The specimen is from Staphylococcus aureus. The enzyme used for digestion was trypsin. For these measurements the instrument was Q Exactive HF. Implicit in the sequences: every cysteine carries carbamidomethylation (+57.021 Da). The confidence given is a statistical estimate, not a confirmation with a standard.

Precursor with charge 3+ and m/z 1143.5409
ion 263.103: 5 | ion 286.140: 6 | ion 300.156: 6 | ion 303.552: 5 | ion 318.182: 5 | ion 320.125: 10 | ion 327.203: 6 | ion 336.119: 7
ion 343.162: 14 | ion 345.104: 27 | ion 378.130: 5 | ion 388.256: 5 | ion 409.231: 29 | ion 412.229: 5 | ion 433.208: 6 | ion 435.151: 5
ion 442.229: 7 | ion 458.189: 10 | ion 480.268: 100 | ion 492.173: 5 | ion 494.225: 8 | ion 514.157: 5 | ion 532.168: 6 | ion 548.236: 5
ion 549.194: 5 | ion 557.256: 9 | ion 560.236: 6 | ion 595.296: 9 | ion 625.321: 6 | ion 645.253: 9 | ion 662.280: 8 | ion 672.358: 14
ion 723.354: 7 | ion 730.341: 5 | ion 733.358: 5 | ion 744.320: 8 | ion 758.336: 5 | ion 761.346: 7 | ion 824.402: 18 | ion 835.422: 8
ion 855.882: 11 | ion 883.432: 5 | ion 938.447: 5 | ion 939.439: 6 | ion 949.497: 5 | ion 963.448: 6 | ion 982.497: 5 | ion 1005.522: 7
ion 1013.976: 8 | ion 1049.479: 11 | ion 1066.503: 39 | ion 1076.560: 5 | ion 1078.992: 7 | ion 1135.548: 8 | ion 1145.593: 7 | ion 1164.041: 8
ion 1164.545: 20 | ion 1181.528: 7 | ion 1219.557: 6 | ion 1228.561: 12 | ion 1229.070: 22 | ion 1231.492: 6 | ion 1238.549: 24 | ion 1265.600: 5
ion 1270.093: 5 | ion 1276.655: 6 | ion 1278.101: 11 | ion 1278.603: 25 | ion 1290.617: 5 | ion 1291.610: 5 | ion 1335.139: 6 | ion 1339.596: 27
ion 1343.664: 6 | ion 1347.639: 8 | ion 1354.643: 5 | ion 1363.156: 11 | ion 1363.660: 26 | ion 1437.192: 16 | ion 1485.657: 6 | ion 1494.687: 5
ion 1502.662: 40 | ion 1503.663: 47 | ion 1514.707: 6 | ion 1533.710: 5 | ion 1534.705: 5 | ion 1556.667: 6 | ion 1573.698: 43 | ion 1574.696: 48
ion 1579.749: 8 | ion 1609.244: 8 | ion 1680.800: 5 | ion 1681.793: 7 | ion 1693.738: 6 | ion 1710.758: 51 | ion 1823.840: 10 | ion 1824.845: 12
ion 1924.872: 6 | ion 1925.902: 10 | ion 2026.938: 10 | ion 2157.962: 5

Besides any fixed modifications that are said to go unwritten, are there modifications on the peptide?
Negative.

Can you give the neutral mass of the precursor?
The value is 3427.601 Da, the product of (m/z − 1.00728) and 3.

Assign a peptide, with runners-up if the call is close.
1. VLNDDFGLVEGLMTTIHAYTGDQNTQDAPHR (confidence 0.99)

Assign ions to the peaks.
480.268 is y4, 1710.758 is y15, 1574.696 is y14+i, 1503.663 is y13+i, 1573.698 is y14, 1502.662 is y13, 1066.503 is y9, 409.231 is y3, 1339.596 is y12, 345.104 is int NDD, 1363.660 is y25(2+)+i, 1278.603 is y23(2+)+i, 1238.549 is y11, 1229.070 is y22(2+)+i, 1164.545 is y21(2+)+i, 824.402 is y7, 343.162 is int LND, 1824.845 is y16+i, 1228.561 is y22(2+), 1363.156 is y25(2+), 1278.101 is y23(2+), 1049.479 is y9-17, 855.882 is y15(2+), 458.189 is int LNDD, 1823.840 is y16, 320.125 is int DFG, 595.296 is y5, 557.256 is b5, 744.320 is b7-17, 1164.041 is y21(2+), 1078.992 is y19(2+), 761.346 is b7, 1181.528 is y10, 442.229 is b4, 723.354 is y6, 286.140 is int VEG, 1219.557 is y22-18(2+), 1556.667 is y14-17, 433.208 is int DFGL, 1693.738 is y15-17, 300.156 is int EGL, 327.203 is b3, 1354.643 is y25-17(2+), 938.447 is y8, 492.173 is int NDDF, 378.130 is int DDF, 435.151 is int DDFG, 318.182 is int FGL, 263.103 is int DF

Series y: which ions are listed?
y3, y4, y5, y6, y7, y8, y9, y10, y11, y12, y13, y14, y15, y16, y19, y21, y22, y23 and y25.